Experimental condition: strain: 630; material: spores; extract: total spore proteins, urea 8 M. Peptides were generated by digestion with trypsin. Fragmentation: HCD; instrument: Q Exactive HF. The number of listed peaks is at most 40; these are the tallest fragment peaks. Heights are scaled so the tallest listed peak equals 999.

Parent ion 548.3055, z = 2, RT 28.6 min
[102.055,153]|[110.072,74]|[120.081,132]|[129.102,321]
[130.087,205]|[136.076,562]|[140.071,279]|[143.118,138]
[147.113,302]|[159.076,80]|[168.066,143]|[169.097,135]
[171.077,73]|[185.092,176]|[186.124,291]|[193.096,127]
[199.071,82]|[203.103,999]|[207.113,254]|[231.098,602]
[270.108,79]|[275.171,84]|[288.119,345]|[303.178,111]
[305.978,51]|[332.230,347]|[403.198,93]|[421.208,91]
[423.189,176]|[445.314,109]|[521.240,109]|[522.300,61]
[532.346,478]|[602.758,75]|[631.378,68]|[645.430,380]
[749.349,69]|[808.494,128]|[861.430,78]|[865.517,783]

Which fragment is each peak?
y1 = 147.11, y2 = 332.23, y3 = 445.31, y4 = 532.35, y5 = 645.43, y6 = 808.49, y7 = 865.52, b2 = 231.10, b3 = 288.12, y1-H2O = 129.10, y1-NH3 = 130.09, b3-H2O = 270.11, a2 = 203.10, internal GYIS = 421.21, Imm-E = 102.06, Imm-Y = 136.08

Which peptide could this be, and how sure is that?
TEGYISLK[Carbamidomethyl]K
Chance of being right: 90%

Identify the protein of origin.
Spore coat protein (sipL, Q181G7), residues 42 to 50.

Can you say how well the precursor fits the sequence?
Theoretical m/z = 548.3059, thus error = -0.7 ppm.

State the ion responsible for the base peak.
The signal at m/z 203.103 is annotated a2: the first 2 residues (TE), charge 1+, minus CO.